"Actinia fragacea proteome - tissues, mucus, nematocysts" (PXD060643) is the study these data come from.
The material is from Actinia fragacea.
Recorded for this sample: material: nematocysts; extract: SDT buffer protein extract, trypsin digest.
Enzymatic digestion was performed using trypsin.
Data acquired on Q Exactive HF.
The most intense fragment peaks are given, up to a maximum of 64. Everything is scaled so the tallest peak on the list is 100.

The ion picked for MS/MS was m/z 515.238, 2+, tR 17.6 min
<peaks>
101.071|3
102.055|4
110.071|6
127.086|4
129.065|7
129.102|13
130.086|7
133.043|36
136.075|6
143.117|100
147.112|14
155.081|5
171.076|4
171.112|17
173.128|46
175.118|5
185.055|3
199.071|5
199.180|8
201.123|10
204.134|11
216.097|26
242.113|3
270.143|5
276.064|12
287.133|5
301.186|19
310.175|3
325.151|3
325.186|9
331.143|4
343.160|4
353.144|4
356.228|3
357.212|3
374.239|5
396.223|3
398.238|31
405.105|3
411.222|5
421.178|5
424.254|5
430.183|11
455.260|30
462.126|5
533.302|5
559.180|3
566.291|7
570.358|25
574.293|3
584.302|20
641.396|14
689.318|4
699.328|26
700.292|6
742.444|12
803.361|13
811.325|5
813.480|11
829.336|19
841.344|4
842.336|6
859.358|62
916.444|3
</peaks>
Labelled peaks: E immonium at 102.055, internal GP-CO at 127.086, y1-H2O at 129.102, y1-NH3 at 130.086, C(cam) immonium at 133.043, a2 at 143.117, y1 at 147.112, internal GP at 155.081, b2 at 171.112, y2 at 204.134, internal C[Carbamidomethyl]D at 276.064, y3 at 301.186, b3 at 331.143, y4 at 398.238, internal C[Carbamidomethyl]DE at 405.105, y8-H2O^2+ at 421.178, y8^2+ at 430.183, y5 at 455.260, internal C[Carbamidomethyl]DEG at 462.126, y6-H2O at 566.291, y6 at 584.302, y7 at 699.328, y8-H2O at 841.344, y8-NH3 at 842.336, y8 at 859.358
Likeliest peptide: GIC[Carbamidomethyl]DEGPPGK - 99%
Formula: C42H68N12O16S
Theoretical neutral mass: 1028.4597 Da
Matched intensity: 59%
Cleavages seen: 8 of 9
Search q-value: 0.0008
Protein: Uncharacterized protein LOC116297541 (LOC116297541, A0A6P8I287)
Observed mass: 1028.461 Da
Termini: one end was not made by the enzyme